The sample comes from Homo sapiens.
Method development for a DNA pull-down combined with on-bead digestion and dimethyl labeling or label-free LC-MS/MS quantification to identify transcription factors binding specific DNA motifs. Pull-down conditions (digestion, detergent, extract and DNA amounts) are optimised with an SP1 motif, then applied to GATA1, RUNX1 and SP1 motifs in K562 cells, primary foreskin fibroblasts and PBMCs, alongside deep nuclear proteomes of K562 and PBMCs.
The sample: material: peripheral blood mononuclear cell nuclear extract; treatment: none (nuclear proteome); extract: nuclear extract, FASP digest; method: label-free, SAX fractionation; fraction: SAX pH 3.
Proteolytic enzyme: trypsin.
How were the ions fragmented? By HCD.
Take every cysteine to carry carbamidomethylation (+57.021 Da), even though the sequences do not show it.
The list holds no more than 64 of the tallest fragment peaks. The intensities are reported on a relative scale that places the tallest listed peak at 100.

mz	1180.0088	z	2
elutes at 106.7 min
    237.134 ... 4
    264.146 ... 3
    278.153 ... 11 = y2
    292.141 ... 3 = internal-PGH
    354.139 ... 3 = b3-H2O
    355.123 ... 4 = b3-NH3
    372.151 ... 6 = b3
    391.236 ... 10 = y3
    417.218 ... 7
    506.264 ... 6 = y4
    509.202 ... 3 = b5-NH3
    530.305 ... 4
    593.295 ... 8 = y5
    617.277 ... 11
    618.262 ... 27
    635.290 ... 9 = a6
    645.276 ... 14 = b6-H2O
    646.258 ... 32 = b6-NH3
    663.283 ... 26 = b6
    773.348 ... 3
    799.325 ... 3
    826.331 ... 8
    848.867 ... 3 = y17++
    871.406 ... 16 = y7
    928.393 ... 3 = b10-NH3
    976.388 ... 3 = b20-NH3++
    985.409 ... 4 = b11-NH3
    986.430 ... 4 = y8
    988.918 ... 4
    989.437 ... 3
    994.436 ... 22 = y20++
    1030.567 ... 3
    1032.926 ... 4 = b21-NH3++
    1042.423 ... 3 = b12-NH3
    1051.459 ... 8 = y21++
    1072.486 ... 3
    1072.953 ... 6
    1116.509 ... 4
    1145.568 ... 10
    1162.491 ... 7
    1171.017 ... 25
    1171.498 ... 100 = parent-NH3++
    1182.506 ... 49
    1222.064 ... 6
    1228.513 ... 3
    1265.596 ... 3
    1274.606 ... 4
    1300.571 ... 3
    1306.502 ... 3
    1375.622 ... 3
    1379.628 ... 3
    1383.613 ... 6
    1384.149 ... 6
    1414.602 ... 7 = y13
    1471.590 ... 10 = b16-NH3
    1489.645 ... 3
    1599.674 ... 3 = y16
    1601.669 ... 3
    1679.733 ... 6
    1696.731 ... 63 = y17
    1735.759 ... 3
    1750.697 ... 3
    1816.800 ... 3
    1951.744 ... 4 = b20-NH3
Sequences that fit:
- QENPGHPGGAGGGEQDFMSDLMK	99%
Mods: none | Chemical formula: C97H147N29O36S2 | Intensity explained: 62% | Bond coverage: 11 of 22 | Protein match: Amyloid beta A4 precursor protein-binding family B member 1-interacting protein (APBB1IP, Q7Z5R6) | Protein positions: 634-656 | Species: Homo sapiens | Residues the ladder does not order: Q1-E2, P4-H6, G8-A10, G11-Q15, F17-M18, M22-K23